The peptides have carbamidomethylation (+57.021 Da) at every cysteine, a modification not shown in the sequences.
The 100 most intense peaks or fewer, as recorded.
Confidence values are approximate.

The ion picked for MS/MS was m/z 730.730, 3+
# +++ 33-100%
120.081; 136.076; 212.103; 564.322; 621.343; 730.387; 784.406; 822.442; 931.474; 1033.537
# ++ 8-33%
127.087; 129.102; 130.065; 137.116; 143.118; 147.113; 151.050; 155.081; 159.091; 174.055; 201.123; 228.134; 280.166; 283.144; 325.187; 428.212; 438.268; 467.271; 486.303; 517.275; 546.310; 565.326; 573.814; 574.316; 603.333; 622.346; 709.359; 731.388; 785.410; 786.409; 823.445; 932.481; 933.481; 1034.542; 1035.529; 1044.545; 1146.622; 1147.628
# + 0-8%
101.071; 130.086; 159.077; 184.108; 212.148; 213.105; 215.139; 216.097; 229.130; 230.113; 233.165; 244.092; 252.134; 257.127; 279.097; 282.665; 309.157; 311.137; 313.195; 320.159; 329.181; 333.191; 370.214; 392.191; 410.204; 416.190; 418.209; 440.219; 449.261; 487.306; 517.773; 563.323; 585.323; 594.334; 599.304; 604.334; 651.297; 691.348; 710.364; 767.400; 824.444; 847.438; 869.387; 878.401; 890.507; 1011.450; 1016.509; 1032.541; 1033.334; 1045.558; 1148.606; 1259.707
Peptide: K(+8.01)SLEGADLPNLLFYGPPGTGK(+8.01) [99%]
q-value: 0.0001
Source protein: Replication factor C subunit 4 (RFC4, P35249)
Location: 64-84
Organism: Homo sapiens
Precursor neutral mass: 2189.168 Da
Stretches of unproven order: K1-A6, P9-N10, G20-K21
Annotated peaks: 621.343 [y7], 564.322 [y6], 1033.537 [b10], 822.442 [b8], 120.081 [immonium F], 784.406 [y8], 212.103 [internal-PN], 931.474 [y9], 136.076 [immonium Y], 1146.622 [b11], 1034.542 [b10 M+1], 467.271 [y5], 932.481 [y9 M+1], 709.359 [b7], 622.346 [y7 M+1], 325.187 [internal-LPN], 565.326 [y6 M+1], 785.410 [y8 M+1], 137.116 [y1-18], 823.445 [b8 M+1], 573.814 [b11^2+], 1147.628 [b11 M+1], 546.310 [y6-18], 517.275 [b10^2+], 283.144 [internal-FY-28], 603.333 [y7-18], 574.316 [b11^2+ M+1], 155.081 [internal-GP], 127.087 [internal-GP-28], 201.123 [internal-SL], 228.134 [internal-NL], 786.409 [y8 M+2], 438.268 [internal-LPNL], 933.481 [y9 M+2], 313.195 [y3], 1259.707 [b12], 710.364 [b7 M+1], 1016.509 [b10-17], 252.134 [internal-GPP], 691.348 [b7-18], 311.137 [internal-FY], 212.148 [y2], 824.444 [b8 M+2], 449.261 [y5-18], 184.108 [internal-PN-28], 213.105 [internal-PN M+1], 594.334 [b6], 370.214 [y4], 159.077 [internal-GT], 410.204 [internal-PPGTG], 604.334 [y7-18 M+1], 309.157 [internal-GPPG], 282.665 [y6^2+], 244.092 [internal-GAD], 216.097 [internal-GTG], 517.773 [b10^2+ M+1]

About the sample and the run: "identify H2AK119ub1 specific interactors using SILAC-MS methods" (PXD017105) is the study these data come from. Source organism: Homo sapiens. Recorded for this sample: strain: HEK293T; material: nuclear extract pull-down; extract: mononucleosome pull-down, in-gel digest; bait: H2AK119ub1 mononucleosome and unmodified H2A mononucleosome mixed. The proteins had been digested by trypsin. Mass spectrometer Q Exactive, fragmentation HCD.